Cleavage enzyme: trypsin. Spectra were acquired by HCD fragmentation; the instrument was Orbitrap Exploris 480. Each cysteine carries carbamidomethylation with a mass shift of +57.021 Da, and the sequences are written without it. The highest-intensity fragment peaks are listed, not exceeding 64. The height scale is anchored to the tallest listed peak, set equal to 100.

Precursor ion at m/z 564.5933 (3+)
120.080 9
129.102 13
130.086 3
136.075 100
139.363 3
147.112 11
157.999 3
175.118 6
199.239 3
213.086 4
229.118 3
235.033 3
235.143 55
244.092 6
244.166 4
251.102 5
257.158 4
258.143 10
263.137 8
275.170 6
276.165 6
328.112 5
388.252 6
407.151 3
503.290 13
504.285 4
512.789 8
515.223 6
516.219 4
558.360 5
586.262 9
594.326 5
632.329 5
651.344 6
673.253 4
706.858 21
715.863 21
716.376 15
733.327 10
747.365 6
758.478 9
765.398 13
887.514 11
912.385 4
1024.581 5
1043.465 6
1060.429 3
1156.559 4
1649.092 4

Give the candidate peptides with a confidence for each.
DYVHAFPDDENITR
Reliability: near certain

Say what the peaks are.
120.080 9 Imm-F
129.102 13 n/a
130.086 3 n/a
136.075 100 Imm-Y
139.363 3 n/a
147.112 11 n/a
157.999 3 n/a
175.118 6 y1
199.239 3 n/a
213.086 4 n/a
229.118 3 n/a
235.033 3 n/a
235.143 55 n/a
244.092 6 n/a
244.166 4 n/a
251.102 5 a2
257.158 4 n/a
258.143 10 n/a
263.137 8 n/a
275.170 6 n/a
276.165 6 y2
328.112 5 int. PDD
388.252 6 n/a
407.151 3 n/a
503.290 13 y4
504.285 4 n/a
512.789 8 n/a
515.223 6 b4
516.219 4 n/a
558.360 5 n/a
586.262 9 b5
594.326 5 n/a
632.329 5 y5
651.344 6 n/a
673.253 4 n/a
706.858 21 n/a
715.863 21 n/a
716.376 15 n/a
733.327 10 b6
747.365 6 y6
758.478 9 n/a
765.398 13 n/a
887.514 11 n/a
912.385 4 n/a
1024.581 5 n/a
1043.465 6 n/a
1060.429 3 b9
1156.559 4 n/a
1649.092 4 n/a

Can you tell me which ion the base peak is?
The identity of the m/z 136.075 peak is Imm-Y: the immonium ion of tyrosine.

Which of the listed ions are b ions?
b4, b5, b6 and b9.

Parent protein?
Isoform a of Vacuolar protein sorting-associated protein 39 homolog (vps-39, Q1ZXS5-2), residues 651 to 664; number of other genes with the same peptide: 1.

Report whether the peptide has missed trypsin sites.
None present.